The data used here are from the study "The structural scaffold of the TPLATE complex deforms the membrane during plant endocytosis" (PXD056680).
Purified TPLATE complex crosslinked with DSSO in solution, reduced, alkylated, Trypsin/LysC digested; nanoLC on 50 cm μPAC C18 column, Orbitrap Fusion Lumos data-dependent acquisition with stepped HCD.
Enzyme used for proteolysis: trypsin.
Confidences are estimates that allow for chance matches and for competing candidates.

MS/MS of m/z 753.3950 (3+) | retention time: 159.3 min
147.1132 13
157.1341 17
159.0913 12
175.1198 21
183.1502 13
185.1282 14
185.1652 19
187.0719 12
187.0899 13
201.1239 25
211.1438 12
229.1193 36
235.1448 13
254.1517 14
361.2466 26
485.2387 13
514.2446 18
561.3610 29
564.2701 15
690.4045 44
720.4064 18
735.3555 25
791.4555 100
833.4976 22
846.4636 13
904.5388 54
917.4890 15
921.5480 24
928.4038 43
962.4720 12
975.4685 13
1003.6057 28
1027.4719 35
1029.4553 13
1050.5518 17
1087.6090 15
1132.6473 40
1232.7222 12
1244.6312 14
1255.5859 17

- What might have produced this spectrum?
  ALDNADAAGEVVEVLTESLTLK
Assignment confidence: secure
Close rivals: none

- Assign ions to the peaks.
  791.4555 (y7); 904.5388 (y8); 690.4045 (y6); 928.4038 (b10); 1132.6473 (y10); 229.1193 (LD internal); 1027.4719 (b11); 561.3610 (y5); 1003.6057 (y9); 361.2466 (y3); 201.1239 (SL internal); 1255.5859 (b13); 157.1341 (a2); 185.1282 (b2); 485.2387 (b5); 147.1132 (y1); 187.0719 (AD internal)

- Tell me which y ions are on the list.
  y1, y3, y5, y6, y7, y8, y9 and y10.